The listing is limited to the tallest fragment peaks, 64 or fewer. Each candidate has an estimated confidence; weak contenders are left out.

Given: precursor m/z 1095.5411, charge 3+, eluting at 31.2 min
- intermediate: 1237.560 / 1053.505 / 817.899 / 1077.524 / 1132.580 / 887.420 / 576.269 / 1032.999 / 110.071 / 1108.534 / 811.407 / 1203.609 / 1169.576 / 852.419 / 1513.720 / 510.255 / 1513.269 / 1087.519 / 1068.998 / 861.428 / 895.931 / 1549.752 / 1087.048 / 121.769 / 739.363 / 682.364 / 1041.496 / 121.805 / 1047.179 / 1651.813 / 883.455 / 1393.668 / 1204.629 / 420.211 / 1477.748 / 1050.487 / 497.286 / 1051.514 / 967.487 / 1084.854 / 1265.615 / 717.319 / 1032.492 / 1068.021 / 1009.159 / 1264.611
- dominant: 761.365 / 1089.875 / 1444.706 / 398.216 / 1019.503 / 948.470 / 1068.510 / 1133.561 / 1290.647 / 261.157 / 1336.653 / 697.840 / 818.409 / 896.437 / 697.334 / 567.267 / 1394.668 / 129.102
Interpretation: RYMHEYGLTIEQLSSWSAIAHENAVHNK
Assignment confidence: confident, 99%
Precursor error: +5.5 ppm | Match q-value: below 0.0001 | From protein: Acetyl-CoA C-acetyltransferase (MMP1212, Q6LXY2) | Position in protein: 151-178 | Species: Methanococcus maripaludis
Assigned peaks: b12++ 761.365, prec-NH3+++ 1089.875, y3 398.216, y9 1019.503, y8 948.470, b18-NH3++ 1068.510, b19++ 1133.561, y12 1290.647, y2 261.157, b11++ isotope 697.840, b15-NH3++ 896.437, b11++ 697.334, b9-H2O++ 567.267, b24++ 1394.668, y1-H2O 129.102, b13++ 817.899, y10 1132.580, b9++ 576.269, imm(H) 110.071, y7 811.407, y11 1203.609, b14-H2O++ 852.419, y9++ 510.255, b14++ 861.428, b15-H2O++ 895.931, y6 682.364, b17++ 1041.496, b11 1393.668, b8 1050.487, y4 497.286, b10 isotope 1265.615, b5 717.319, b18-H2O++ 1068.021, b10 1264.611

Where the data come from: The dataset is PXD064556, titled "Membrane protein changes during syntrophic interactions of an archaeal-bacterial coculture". Species listed for the study: Nitratidesulfovibrio vulgaris str. Hildenborough and Methanococcus maripaludis S2. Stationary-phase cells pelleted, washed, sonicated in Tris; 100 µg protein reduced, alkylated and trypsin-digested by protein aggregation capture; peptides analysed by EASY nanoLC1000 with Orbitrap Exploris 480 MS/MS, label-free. The sample: treatment: monoculture; material: whole cells; medium: CCMA medium, anaerobic, 37 °C; time: stationary phase. The peptides come from proteins digested with trypsin. MS2 spectra: HCD, acquired on Orbitrap Exploris 480.